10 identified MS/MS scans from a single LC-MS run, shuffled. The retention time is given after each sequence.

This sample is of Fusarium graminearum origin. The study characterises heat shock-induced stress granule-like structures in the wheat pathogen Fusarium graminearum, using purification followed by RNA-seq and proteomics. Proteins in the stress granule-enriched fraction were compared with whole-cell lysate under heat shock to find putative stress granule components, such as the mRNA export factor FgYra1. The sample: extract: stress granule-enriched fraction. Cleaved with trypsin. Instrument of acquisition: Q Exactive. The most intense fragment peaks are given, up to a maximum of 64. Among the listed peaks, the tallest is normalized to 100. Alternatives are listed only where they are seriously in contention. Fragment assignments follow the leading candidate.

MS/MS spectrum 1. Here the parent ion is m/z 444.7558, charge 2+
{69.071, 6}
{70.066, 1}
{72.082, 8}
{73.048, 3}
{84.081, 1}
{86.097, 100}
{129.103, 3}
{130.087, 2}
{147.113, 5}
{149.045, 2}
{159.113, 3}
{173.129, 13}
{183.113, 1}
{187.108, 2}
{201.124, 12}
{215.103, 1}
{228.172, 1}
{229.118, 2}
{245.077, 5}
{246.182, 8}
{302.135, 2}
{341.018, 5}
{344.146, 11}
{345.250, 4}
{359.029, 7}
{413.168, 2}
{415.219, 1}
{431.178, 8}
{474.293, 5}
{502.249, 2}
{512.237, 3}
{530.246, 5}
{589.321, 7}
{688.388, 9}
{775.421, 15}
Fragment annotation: 147.11 (y1) | 246.18 (y2) | 345.25 (y3) | 474.29 (y4) | 589.32 (y5) | 688.39 (y6) | 775.42 (y7) | 201.12 (b2) | 415.22 (b4) | 129.10 (y1-H2O) | 130.09 (y1-NH3) | 228.17 (y2-H2O) | 183.11 (b2-H2O) | 173.13 (a2) | 159.11 (SV-CO internal) | 187.11 (SV internal) | 215.10 (VD internal) | 229.12 (EV internal) | 245.08 (DE internal) | 302.14 (SVD internal) | 344.15 (VDE internal) | 431.18 (SVDE internal) | 72.08 (immonium V) | 84.08 (immonium K-NH3) | 86.10 (immonium L/I)
Interpretation: ISVDEVVK
Reliability: 99%
RT (min): 32.7

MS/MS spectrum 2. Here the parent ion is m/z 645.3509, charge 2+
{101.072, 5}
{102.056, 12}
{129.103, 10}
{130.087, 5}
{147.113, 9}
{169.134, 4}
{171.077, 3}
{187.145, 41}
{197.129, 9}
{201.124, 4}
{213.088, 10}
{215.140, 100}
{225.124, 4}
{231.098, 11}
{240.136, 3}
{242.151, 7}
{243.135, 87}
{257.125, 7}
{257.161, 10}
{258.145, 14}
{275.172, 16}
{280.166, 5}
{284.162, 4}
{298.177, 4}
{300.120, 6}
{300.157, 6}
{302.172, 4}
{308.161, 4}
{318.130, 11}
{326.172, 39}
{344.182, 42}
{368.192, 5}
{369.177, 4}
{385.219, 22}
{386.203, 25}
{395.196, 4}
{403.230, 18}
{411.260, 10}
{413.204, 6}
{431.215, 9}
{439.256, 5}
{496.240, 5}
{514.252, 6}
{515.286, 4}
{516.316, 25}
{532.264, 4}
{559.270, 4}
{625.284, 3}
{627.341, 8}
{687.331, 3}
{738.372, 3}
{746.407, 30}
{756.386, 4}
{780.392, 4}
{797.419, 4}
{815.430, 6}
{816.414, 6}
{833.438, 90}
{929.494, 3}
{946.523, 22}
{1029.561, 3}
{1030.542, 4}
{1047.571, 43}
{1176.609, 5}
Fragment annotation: 147.11 (y1) | 275.17 (y2) | 403.23 (y3) | 516.32 (y4) | 746.41 (y6) | 833.44 (y7) | 946.52 (y8) | 1047.57 (y9) | 1176.61 (y10) | 243.14 (b2) | 344.18 (b3) | 129.10 (y1-H2O) | 130.09 (y1-NH3) | 257.16 (y2-H2O) | 258.15 (y2-NH3) | 385.22 (y3-H2O) | 386.20 (y3-NH3) | 815.43 (y7-H2O) | 816.41 (y7-NH3) | 929.49 (y8-NH3) | 1029.56 (y9-H2O) | 1030.54 (y9-NH3) | 515.29 (y9-H2O²⁺) | 225.12 (b2-H2O) | 326.17 (b3-H2O) | 439.26 (b4-H2O) | 627.34 (b6-H2O) | 756.39 (b7-H2O) | 215.14 (a2) | 201.12 (LS internal) | 213.09 (ET-H2O internal) | 231.10 (ET internal) | 242.15 (IQ internal) | 257.13 (QQ internal) | 284.16 (TLS-H2O internal) | 300.12 (STE-H2O internal) | 302.17 (TLS internal) | 318.13 (STE internal) | 431.22 (ETLS internal) | 101.07 (immonium Q) | 102.06 (immonium E)
Interpretation: LETLSTEIQQK
Reliability: 99%
RT (min): 31.9

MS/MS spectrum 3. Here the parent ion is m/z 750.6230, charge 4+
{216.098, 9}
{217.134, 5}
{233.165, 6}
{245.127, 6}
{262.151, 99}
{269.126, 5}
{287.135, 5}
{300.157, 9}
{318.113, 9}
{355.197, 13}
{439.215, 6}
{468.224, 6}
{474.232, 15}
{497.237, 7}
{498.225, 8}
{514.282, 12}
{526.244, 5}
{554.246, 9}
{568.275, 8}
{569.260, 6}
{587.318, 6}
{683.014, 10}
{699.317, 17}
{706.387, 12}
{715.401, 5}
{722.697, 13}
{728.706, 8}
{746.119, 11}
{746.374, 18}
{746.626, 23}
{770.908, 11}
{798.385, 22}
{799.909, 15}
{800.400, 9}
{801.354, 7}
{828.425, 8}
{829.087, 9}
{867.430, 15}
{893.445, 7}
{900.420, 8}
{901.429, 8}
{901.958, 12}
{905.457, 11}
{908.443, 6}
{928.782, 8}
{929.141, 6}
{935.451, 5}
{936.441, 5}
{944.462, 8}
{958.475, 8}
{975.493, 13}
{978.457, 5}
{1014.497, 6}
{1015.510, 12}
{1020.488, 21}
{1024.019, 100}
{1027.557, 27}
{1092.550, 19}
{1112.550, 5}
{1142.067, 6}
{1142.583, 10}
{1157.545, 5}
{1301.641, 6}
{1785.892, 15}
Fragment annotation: 262.15 (y2) | 474.23 (y4) | 587.32 (y5) | 1027.56 (y9) | 514.28 (y9²⁺) | 1142.58 (y10) | 706.39 (y12²⁺) | 770.91 (y13²⁺) | 828.43 (y14²⁺) | 901.96 (y15²⁺) | 975.49 (y16²⁺) | 1024.02 (y17²⁺) | 683.01 (y17³⁺) | 1092.55 (y18²⁺) | 728.71 (y18³⁺) | 829.09 (y21³⁺) | 867.43 (y22³⁺) | 216.10 (b2) | 287.14 (b3) | 245.13 (y2-NH3) | 1785.89 (y15-NH3) | 893.45 (y15-NH3²⁺) | 1015.51 (y17-NH3²⁺) | 269.13 (b3-H2O) | 497.24 (b5-H2O) | 498.23 (b5-NH3) | 568.28 (b6-H2O) | 569.26 (b6-NH3) | 699.32 (b7-H2O) | 798.39 (b8-H2O) | 935.45 (b9-H2O) | 468.22 (b9-H2O²⁺) | 978.46 (b17-NH3²⁺) | 746.12 (p-H2O⁴⁺) | 746.37 (p-NH3⁴⁺) | 300.16 (AID internal) | 318.11 (DAM internal) | 439.22 (AMVH internal) | 746.63 (p-NH3⁴⁺ isotope)
Interpretation: QSAIDAMVHPFFDELRDPNTKLPDSR
Reliability: 99%
RT (min): 56.7

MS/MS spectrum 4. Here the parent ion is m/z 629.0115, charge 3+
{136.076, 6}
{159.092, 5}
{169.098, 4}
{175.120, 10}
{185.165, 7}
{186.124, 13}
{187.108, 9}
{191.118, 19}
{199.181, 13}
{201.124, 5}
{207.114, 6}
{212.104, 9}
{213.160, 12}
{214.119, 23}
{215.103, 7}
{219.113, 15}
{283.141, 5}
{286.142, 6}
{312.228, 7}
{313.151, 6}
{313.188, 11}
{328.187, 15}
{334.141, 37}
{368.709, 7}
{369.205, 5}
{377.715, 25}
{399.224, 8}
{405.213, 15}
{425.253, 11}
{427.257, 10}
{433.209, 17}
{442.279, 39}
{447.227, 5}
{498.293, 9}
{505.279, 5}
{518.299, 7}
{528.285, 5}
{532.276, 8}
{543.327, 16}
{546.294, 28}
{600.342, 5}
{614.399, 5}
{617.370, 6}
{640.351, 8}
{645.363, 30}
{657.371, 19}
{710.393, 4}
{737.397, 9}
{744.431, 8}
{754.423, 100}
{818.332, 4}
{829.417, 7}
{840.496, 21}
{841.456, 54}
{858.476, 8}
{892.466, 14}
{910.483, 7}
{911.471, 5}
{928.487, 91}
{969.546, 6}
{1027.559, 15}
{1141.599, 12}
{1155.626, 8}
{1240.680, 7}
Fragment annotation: 175.12 (y1) | 442.28 (y4) | 543.33 (y5) | 657.37 (y6) | 754.42 (y7) | 377.72 (y7²⁺) | 841.46 (y8) | 928.49 (y9) | 1027.56 (y10) | 1141.60 (y11) | 219.11 (b2) | 334.14 (b3) | 433.21 (b4) | 546.29 (b5) | 645.36 (b6) | 744.43 (b7) | 858.48 (b8) | 425.25 (y4-NH3) | 737.40 (y7-NH3) | 368.71 (y7-H2O²⁺) | 369.21 (y7-NH3²⁺) | 910.48 (y9-H2O) | 505.28 (y10-H2O²⁺) | 528.29 (b5-H2O) | 191.12 (a2) | 405.21 (a4) | 518.30 (a5) | 617.37 (a6) | 169.10 (VS-H2O internal) | 185.17 (VL-CO internal) | 186.12 (VN-CO internal) | 187.11 (VS internal) | 212.10 (PN internal) | 213.16 (VL internal) | 214.12 (VN internal) | 215.10 (DV internal) | 286.14 (ADV internal) | 312.23 (VLV internal) | 313.15 (PNT internal) | 313.19 (VVN internal) | 328.19 (DVL internal) | 399.22 (ADVL internal) | 427.26 (DVLV internal)
Interpretation: FADVLVVNVSSPNTPGLR
Reliability: 99%
RT (min): 52.5

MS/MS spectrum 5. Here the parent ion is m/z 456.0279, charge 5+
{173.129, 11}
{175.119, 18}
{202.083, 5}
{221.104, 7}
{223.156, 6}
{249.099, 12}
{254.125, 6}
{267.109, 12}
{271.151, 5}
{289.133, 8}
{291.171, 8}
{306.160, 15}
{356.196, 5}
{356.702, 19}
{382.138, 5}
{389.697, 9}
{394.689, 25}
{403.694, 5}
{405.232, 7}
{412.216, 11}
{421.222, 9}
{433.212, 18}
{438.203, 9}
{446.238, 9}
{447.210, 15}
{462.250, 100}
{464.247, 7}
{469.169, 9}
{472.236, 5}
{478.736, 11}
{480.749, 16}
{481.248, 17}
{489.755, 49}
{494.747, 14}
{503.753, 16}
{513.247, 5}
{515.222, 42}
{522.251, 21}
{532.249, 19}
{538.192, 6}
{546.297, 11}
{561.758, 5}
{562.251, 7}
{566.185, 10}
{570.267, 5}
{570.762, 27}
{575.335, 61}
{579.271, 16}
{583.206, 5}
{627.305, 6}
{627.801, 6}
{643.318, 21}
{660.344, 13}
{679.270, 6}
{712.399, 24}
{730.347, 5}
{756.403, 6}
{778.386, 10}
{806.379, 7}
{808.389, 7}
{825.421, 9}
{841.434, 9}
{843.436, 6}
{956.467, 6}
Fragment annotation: 175.12 (y1) | 306.16 (y2) | 405.23 (y3) | 462.25 (y4) | 575.34 (y5) | 712.40 (y6) | 356.70 (y6²⁺) | 841.43 (y7) | 421.22 (y7²⁺) | 956.47 (y8) | 478.74 (y8²⁺) | 522.25 (y9²⁺) | 579.27 (y10²⁺) | 271.15 (b2) | 515.22 (b4) | 643.32 (b5) | 806.38 (b6) | 403.69 (b6²⁺) | 447.21 (b7²⁺) | 503.75 (b8²⁺) | 289.13 (y2-NH3) | 412.22 (y7-H2O²⁺) | 513.25 (y9-H2O²⁺) | 570.27 (y10-H2O²⁺) | 570.76 (y10-NH3²⁺) | 627.31 (y11-NH3²⁺) | 254.13 (b2-NH3) | 394.69 (b6-H2O²⁺) | 438.20 (b7-H2O²⁺) | 494.75 (b8-H2O²⁺) | 778.39 (a6) | 202.08 (NS internal) | 249.10 (EH-H2O internal) | 267.11 (EH internal) | 382.14 (DEH internal) | 469.17 (SDEH internal) | 627.80 (y11-NH3²⁺ isotope)
Interpretation: NREDKYSLLNSDEHIGVMR
Reliability: 99%
RT (min): 36.1

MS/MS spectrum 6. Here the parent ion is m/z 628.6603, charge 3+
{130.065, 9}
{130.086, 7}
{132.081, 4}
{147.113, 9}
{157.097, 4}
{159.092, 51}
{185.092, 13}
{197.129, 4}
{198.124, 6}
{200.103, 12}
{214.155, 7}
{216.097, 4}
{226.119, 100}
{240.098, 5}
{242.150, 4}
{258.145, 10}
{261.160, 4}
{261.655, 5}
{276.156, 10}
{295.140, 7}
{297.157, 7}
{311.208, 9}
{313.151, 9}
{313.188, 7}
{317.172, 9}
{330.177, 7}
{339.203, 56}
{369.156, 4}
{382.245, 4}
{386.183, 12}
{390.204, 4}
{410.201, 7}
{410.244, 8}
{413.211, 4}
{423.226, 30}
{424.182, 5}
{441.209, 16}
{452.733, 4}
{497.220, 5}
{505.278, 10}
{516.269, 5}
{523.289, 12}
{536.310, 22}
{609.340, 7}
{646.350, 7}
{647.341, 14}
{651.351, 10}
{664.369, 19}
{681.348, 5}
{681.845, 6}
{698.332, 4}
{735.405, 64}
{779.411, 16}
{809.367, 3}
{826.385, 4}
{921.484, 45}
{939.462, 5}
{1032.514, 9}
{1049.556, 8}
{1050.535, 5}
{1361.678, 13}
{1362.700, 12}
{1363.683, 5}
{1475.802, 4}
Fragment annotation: 147.11 (y1) | 276.16 (y2) | 423.23 (y3) | 536.31 (y4) | 664.37 (y5) | 735.41 (y6) | 921.48 (y7) | 1361.68 (y11) | 681.35 (y11²⁺) | 185.09 (b2) | 410.20 (b4) | 523.29 (b5) | 130.09 (y1-NH3) | 258.15 (y2-H2O) | 647.34 (y5-NH3) | 452.73 (y7-NH3²⁺) | 1032.51 (y8-NH3) | 516.27 (y8-H2O²⁺) | 505.28 (b5-H2O) | 157.10 (a2) | 198.12 (PQ-CO internal) | 200.10 (AQ internal) | 214.16 (QI-CO internal) | 216.10 (SQ internal) | 226.12 (PQ internal) | 242.15 (QI internal) | 261.16 (IF internal) | 295.14 (PSQ-H2O internal) | 297.16 (APQ internal) | 313.15 (PSQ internal) | 313.19 (AQI internal) | 339.20 (PQI internal) | 386.18 (QWA internal) | 390.20 (IFE internal) | 410.24 (APQI internal) | 441.21 (PSQQ internal) | 651.35 (PQIPSQ internal) | 698.33 (PSQQWA internal) | 159.09 (immonium W) | 681.85 (y11²⁺ isotope)
Interpretation: [Acetyl]-AAPQIPSQQWAQIFEK
Reliability: 99%
RT (min): 62.8

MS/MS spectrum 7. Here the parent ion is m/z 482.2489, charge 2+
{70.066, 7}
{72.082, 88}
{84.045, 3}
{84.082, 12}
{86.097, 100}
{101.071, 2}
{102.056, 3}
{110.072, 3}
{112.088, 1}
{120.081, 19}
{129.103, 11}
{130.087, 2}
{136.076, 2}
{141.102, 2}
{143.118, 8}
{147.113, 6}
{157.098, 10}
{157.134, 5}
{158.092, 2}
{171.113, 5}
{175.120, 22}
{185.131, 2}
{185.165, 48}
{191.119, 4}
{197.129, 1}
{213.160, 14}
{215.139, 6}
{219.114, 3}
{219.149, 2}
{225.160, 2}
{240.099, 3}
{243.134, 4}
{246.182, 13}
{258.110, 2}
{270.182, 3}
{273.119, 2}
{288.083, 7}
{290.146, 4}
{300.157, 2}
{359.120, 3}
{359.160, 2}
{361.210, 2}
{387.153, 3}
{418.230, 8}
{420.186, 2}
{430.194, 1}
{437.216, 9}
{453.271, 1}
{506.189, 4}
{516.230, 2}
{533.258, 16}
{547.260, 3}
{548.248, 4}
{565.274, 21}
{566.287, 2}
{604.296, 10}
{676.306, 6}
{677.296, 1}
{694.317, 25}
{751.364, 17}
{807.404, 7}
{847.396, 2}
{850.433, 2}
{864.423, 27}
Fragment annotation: 175.12 (y1) | 290.15 (y2) | 437.22 (y3) | 565.27 (y4) | 694.32 (y5) | 807.40 (y6) | 864.42 (y7) | 157.10 (b2) | 270.18 (b3) | 158.09 (y1-NH3) | 273.12 (y2-NH3) | 420.19 (y3-NH3) | 547.26 (y4-H2O) | 548.25 (y4-NH3) | 676.31 (y5-H2O) | 677.30 (y5-NH3) | 847.40 (y7-NH3) | 129.10 (a2) | 143.12 (GL-CO internal) | 171.11 (GL internal) | 215.14 (LE-CO internal) | 240.10 (EQ-H2O internal) | 243.13 (LE internal) | 258.11 (EQ internal) | 300.16 (GLE internal) | 72.08 (immonium V) | 84.05 (immonium E-H2O) | 86.10 (immonium L/I) | 101.07 (immonium Q) | 102.06 (immonium E) | 112.09 (immonium R-NH3) | 120.08 (immonium F)
Interpretation: VGLEQFDR
Reliability: 99%
RT (min): 33.5

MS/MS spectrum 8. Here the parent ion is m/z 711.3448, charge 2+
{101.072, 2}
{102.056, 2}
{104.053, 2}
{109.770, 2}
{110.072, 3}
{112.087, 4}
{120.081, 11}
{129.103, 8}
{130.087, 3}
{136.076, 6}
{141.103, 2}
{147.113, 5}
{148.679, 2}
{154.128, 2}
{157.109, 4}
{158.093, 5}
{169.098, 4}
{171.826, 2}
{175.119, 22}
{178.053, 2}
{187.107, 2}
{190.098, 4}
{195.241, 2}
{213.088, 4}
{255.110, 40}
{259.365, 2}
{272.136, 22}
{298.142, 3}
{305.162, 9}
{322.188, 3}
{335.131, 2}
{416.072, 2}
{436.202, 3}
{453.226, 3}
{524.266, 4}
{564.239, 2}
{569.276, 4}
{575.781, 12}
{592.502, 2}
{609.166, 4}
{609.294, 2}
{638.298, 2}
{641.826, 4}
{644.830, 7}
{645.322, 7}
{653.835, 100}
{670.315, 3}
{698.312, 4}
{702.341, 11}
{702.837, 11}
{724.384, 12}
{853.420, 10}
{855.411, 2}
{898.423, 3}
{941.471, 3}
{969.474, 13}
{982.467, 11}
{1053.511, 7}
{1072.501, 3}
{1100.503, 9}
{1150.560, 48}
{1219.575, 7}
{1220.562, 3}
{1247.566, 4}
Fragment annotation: 175.12 (y1) | 322.19 (y2) | 453.23 (y3) | 524.27 (y4) | 724.38 (y6) | 853.42 (y7) | 982.47 (y8) | 1053.51 (y9) | 1150.56 (y10) | 575.78 (y10²⁺) | 653.84 (y11²⁺) | 272.14 (b2) | 569.28 (b5) | 698.31 (b6) | 898.42 (b8) | 969.47 (b9) | 1100.50 (b10) | 1247.57 (b11) | 157.11 (y1-H2O) | 158.09 (y1-NH3) | 305.16 (y2-NH3) | 436.20 (y3-NH3) | 644.83 (y11-H2O²⁺) | 645.32 (y11-NH3²⁺) | 255.11 (b2-NH3) | 670.32 (a6) | 941.47 (a9) | 1219.58 (a11) | 702.34 (p-H2O²⁺) | 702.84 (p-NH3²⁺) | 141.10 (PA-CO internal) | 169.10 (PA internal) | 298.14 (PAE internal) | 102.06 (immonium E) | 104.05 (immonium M) | 112.09 (immonium R-NH3) | 120.08 (immonium F)
Interpretation: DRPAEESLAMFR
Reliability: 99%
RT (min): 40.0

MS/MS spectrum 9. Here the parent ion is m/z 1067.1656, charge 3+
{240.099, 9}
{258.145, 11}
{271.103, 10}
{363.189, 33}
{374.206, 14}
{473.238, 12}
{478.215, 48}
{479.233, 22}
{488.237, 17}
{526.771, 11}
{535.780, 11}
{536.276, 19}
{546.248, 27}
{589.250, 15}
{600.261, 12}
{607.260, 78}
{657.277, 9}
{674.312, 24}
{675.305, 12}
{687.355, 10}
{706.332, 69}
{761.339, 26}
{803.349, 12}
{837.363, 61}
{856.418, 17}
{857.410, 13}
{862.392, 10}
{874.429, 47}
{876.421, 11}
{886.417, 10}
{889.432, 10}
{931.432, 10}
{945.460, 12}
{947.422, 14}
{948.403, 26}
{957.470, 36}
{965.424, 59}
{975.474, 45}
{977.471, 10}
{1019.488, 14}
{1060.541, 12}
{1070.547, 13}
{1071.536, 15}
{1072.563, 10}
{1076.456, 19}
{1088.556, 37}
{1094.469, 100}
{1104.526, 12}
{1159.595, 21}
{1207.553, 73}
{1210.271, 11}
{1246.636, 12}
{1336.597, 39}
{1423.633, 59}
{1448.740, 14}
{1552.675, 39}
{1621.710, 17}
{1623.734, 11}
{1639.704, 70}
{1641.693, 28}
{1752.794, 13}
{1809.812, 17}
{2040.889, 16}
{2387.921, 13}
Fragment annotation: 363.19 (y3) | 478.22 (y4) | 607.26 (y5) | 706.33 (y6) | 837.36 (y7) | 965.42 (y8) | 1094.47 (y9) | 1207.55 (y10) | 1336.60 (y11) | 1423.63 (y12) | 1552.68 (y13) | 1639.70 (y14) | 1752.79 (y15) | 1809.81 (y16) | 2040.89 (y19) | 546.25 (b5) | 674.31 (b6) | 761.34 (b7) | 874.43 (b8) | 975.47 (b9) | 488.24 (b9²⁺) | 1088.56 (b10) | 1159.60 (b11) | 1246.64 (b12) | 258.15 (y2-H2O) | 589.25 (y5-H2O) | 947.42 (y8-H2O) | 948.40 (y8-NH3) | 1076.46 (y9-H2O) | 1621.71 (y14-H2O) | 657.28 (b6-NH3) | 856.42 (b8-H2O) | 857.41 (b8-NH3) | 957.47 (b9-H2O) | 479.23 (b9-H2O²⁺) | 1070.55 (b10-H2O) | 1071.54 (b10-NH3) | 535.78 (b10-H2O²⁺) | 536.28 (b10-NH3²⁺)
Interpretation: STNKDQSITIASGSGLSESEIEQMVEDSEK
Reliability: 99%
RT (min): 53.4

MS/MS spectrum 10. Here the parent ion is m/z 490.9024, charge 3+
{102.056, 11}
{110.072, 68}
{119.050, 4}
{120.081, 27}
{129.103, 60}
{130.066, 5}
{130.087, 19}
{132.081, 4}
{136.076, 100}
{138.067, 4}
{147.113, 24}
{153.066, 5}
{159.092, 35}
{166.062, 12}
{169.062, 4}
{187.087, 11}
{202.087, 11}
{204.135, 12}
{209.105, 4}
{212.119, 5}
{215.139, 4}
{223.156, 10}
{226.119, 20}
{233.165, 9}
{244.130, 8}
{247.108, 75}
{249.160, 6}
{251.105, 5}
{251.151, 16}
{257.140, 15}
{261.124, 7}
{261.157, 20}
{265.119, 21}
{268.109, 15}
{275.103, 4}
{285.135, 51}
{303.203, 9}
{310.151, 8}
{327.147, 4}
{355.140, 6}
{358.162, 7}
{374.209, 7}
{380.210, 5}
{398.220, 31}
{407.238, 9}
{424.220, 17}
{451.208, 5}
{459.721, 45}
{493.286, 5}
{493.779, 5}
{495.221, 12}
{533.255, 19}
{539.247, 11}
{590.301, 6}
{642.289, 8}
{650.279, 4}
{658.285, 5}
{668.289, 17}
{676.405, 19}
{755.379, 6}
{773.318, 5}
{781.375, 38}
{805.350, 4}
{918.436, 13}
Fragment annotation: 147.11 (y1) | 261.16 (y2) | 424.22 (y3) | 539.25 (y4) | 668.29 (y5) | 781.38 (y6) | 918.44 (y7) | 459.72 (y7²⁺) | 533.26 (y8²⁺) | 129.10 (y1-H2O) | 130.09 (y1-NH3) | 244.13 (y2-NH3) | 261.12 (y4-H2O²⁺) | 650.28 (y5-H2O) | 451.21 (y7-NH3²⁺) | 275.10 (b2-H2O) | 102.06 (a1) | 265.12 (a2) | 223.16 (HL-CO internal) | 251.15 (HL internal) | 257.14 (FH-CO internal) | 285.14 (FH internal) | 358.16 (LED internal) | 398.22 (LFH internal) | 495.22 (HLED internal) | 110.07 (immonium H) | 120.08 (immonium F) | 136.08 (immonium Y)
Interpretation: EYLFHLEDYNK
Reliability: 99%
RT (min): 43.7